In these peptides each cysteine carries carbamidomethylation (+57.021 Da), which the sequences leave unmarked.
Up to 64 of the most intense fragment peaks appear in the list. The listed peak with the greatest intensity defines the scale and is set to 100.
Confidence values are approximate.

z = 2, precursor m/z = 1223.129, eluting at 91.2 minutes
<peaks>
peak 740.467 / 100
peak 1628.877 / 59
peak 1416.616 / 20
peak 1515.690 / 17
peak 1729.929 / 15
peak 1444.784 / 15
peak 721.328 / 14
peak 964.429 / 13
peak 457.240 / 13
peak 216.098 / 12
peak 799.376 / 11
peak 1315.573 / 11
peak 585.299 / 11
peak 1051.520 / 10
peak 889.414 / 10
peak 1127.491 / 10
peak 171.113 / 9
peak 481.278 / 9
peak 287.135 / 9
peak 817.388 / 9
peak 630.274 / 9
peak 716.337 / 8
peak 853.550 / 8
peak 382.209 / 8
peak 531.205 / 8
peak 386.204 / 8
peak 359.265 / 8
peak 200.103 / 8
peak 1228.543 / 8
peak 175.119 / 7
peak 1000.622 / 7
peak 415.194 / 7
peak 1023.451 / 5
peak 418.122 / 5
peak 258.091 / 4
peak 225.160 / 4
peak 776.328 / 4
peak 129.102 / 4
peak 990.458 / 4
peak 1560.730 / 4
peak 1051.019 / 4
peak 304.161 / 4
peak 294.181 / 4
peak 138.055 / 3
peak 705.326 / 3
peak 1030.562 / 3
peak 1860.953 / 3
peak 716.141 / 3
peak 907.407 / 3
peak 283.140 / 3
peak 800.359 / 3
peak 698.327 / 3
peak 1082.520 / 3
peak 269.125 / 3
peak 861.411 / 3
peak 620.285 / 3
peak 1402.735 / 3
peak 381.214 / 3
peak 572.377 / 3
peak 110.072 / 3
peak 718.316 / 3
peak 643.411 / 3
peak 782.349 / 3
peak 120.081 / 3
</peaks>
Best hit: AVSQAQMTPSPSEMFIPANVVLK (very strong)
PTMs: none
Molecular formula: C108H177N27O33S2
Monoisotopic mass: 2444.2444 Da
Explained intensity: 63%
Source protein: Protein Hikeshi (HIKESHI, Q53FT3)
Taxon: Homo sapiens
Neutral mass: 2444.243 Da
Fragment matches: {"y3": 359.265, "y5": 572.377, "y6": 643.411, "y7": 740.467, "y8": 853.550, "y9": 1000.622, "y13": 1444.784, "y15": 1628.877, "y16": 1729.929, "y17": 1860.953, "b2": 171.113, "b4": 386.204, "b5": 457.240, "b6": 585.299, "b7": 716.337, "b8": 817.388, "y1-H2O": 129.102, "b7-H2O": 698.327, "b8-H2O": 799.376, "b8-NH3": 800.359, "int QA": 200.103, "int SQ": 216.098, "int SQA-H2O": 269.125, "int PAN": 283.140, "int SQA": 287.135, "int PANV": 382.209, "int SQAQ": 415.194, "int PANVV": 481.278, "int PSEMFI": 705.326, "imm. F": 120.081}

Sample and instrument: The analysed material came from Homo sapiens. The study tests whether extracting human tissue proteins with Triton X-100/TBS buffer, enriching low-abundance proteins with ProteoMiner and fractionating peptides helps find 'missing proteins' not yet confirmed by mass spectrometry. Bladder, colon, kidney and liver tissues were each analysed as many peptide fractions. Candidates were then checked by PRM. Experimental condition: material: bladder tissue; method: LC-MS/MS, Q Exactive HF. Frag. method: HCD.